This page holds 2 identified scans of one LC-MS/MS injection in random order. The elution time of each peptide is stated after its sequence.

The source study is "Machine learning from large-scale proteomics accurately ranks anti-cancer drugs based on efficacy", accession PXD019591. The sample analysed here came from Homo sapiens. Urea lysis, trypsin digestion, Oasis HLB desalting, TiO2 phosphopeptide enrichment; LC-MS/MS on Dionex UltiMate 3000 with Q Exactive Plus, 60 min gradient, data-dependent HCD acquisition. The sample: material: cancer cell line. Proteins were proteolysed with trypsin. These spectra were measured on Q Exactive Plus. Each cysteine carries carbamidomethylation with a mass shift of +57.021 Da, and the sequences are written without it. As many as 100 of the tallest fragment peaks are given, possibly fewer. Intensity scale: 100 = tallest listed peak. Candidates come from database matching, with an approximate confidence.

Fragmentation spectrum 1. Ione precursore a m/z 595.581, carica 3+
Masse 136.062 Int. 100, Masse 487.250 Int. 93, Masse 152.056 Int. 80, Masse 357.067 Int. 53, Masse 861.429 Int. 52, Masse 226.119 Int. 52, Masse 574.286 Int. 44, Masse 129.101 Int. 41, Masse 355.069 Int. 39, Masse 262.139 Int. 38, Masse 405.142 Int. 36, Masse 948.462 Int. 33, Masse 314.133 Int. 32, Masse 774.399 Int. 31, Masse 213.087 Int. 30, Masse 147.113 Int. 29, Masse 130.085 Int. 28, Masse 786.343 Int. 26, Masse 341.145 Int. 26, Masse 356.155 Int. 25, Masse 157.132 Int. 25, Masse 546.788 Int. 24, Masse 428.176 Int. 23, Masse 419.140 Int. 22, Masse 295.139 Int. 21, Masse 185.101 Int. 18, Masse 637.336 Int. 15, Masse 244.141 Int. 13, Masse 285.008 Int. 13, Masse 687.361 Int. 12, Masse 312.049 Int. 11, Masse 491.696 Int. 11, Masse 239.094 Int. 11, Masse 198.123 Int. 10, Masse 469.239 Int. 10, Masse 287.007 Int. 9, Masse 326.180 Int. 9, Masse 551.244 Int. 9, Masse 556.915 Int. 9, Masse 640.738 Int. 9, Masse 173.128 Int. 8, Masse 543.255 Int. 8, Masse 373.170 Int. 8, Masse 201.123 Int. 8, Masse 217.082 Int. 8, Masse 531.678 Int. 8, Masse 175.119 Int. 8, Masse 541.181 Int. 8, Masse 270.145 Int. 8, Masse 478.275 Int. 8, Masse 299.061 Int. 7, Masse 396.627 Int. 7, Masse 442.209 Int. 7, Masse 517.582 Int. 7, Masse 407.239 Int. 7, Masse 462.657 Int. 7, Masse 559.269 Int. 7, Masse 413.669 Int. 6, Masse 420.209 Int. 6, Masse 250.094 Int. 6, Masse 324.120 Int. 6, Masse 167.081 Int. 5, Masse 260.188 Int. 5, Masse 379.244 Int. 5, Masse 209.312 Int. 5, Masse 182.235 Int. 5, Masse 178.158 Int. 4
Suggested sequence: PQS[Phospho]FCHSSSISPQDK
Assignment confidence: very high, 99%
Assignments:
- 129.101: y1-H2O+
- 130.085: y1-NH3+
- 147.113: y1+
- 198.123: a2+
- 226.119: b2+
- 262.139: y2+
- 295.139: b3-H3PO4+
- 341.145: int PQD
- 373.170: y3-NH3+
- 413.669: b7-H3PO4++
- 419.140: b6++
- 428.176: int SPQD
- 442.209: b4-H3PO4+
- 462.657: b7++
- 469.239: y4-H2O+
- 487.250: y4+
- 541.181: b9-NH3++
- 574.286: y5+
- 640.738: b11-H2O++
- 687.361: y6+
- 774.399: y7+
- 861.429: y8+
- 948.462: y9+
Elution time: 32.8 minutes

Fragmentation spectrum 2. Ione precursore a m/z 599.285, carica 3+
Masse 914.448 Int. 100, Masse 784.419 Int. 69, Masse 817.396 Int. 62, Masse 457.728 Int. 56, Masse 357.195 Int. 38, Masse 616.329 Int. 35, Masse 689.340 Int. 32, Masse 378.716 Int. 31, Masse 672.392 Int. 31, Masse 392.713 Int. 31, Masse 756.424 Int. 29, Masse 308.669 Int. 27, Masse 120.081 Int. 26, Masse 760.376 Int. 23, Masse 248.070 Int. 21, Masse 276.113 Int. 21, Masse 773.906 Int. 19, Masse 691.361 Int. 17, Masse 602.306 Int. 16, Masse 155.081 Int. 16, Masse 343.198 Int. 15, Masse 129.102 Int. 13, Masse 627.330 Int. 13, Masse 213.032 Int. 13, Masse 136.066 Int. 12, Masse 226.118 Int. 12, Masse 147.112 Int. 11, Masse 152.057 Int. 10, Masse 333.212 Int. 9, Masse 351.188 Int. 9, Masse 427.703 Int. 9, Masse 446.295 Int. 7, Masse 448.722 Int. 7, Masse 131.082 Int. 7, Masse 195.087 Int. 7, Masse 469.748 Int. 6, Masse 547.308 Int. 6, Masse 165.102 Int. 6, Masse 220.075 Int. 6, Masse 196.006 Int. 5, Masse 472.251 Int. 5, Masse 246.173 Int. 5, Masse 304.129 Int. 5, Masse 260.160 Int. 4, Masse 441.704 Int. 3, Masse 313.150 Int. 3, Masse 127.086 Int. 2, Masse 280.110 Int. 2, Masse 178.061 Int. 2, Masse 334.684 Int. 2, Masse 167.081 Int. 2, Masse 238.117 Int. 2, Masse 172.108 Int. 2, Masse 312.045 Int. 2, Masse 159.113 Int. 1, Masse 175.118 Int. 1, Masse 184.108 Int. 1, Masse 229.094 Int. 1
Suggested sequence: GHRPVS[Phospho]PAPGASGLRPC
Assignment confidence: very high, 99%
Assignments:
- 127.086: int PG-CO
- 155.081: int PG
- 195.087: b2+
- 226.118: int APG
- 308.669: b6-H3PO4++
- 313.150: int PGAS
- 351.188: b3+
- 357.195: b7-H3PO4++
- 392.713: b8-H3PO4++
- 441.704: b8++
- 448.722: y9-H2O++
- 457.728: y9++
- 469.748: b10-H3PO4++
- 547.308: b5+
- 602.306: y5+
- 616.329: b6-H3PO4+
- 689.340: y6+
- 760.376: y7+
- 784.419: b8-H3PO4+
- 817.396: y8+
- 914.448: y9+
Elution time: 32.5 minutes